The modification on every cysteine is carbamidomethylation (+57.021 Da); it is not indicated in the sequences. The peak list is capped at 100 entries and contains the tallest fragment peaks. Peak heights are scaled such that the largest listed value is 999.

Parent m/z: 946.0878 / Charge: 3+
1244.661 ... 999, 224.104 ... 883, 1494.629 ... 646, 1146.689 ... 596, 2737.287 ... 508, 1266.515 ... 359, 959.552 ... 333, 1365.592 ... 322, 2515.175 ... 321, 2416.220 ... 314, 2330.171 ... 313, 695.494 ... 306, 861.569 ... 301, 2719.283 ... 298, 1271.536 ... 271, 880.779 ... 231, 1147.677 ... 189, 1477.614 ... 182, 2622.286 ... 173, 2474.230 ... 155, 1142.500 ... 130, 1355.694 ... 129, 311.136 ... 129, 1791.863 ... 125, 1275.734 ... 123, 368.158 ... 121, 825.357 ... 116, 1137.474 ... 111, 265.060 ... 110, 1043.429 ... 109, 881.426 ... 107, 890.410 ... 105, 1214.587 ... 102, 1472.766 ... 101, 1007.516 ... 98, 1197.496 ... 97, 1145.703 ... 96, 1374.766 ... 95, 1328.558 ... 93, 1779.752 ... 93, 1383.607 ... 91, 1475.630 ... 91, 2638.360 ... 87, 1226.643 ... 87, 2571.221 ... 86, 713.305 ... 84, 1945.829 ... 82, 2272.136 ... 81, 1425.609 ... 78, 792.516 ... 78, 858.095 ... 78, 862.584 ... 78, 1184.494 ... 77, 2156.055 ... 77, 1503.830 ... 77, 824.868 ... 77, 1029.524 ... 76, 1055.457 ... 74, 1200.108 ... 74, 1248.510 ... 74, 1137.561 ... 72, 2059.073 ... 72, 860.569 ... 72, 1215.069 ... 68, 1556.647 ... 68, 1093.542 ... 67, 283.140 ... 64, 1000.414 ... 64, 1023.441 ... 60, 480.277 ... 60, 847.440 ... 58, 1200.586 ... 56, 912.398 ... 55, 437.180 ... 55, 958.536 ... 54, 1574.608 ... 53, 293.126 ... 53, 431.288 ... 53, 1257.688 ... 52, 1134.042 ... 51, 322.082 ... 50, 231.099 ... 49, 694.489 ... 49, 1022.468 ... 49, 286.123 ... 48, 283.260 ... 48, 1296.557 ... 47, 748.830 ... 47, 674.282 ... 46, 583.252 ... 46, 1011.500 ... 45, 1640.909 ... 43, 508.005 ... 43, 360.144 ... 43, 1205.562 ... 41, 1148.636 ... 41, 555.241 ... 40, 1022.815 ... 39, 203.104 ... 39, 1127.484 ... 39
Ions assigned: 203.104 -> TT internal; 224.104 -> b3-H3PO4; 265.060 -> b2; 283.260 -> y2; 286.123 -> PGM internal; 311.136 -> b4-H3PO4; 322.082 -> b3; 368.158 -> b5-H3PO4; 431.288 -> y8-H3PO4 2+; 480.277 -> y8 2+; 583.252 -> b7-H3PO4; 695.494 -> y6; 861.569 -> y8-H3PO4; 959.552 -> y8; 1000.414 -> b11-H3PO4; 1134.042 -> y20-NH3 2+; 1137.474 -> b12-H3PO4; 1146.689 -> y11-H3PO4; 1214.587 -> y22 2+; 1226.643 -> y11-H2O; 1244.661 -> y11; 1266.515 -> b13-H3PO4; 1275.734 -> y12-H3PO4; 1355.694 -> y12-H2O; 1365.592 -> b14-H3PO4; 1472.766 -> y13; 1494.629 -> b15-H3PO4; 1503.830 -> y14-H3PO4; 1574.608 -> b15-H2O; 1640.909 -> y15-H3PO4; 1779.752 -> b18-H3PO4; 2156.055 -> y19; 2330.171 -> y22-H3PO4; 2474.230 -> y24-H3PO4; 2515.175 -> y23
Putative peptide: S(+79.97)PGSGSQSSGWHEVEPGMPS(+79.97)PTTLK(+4.03)K(+4.03)
ID confidence: 0.98
Other possibilities: none
Monoisotopic mass: 2835.2428 Da
Precursor mass error: -0.4 ppm
Source protein: Nuclear factor 1 A-type (NFIA, Q12857)
Taxon: Homo sapiens
Measured neutral mass: 2835.242 Da

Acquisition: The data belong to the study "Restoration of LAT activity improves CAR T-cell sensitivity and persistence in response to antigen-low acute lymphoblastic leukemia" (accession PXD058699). In terms of species, the sample is from Homo sapiens. Proteins were cut into peptides with trypsin. The spectra were recorded on Q Exactive HF-X. Multiply charged fragments may be listed at their singly charged m/z, since the data were charge-deconvoluted.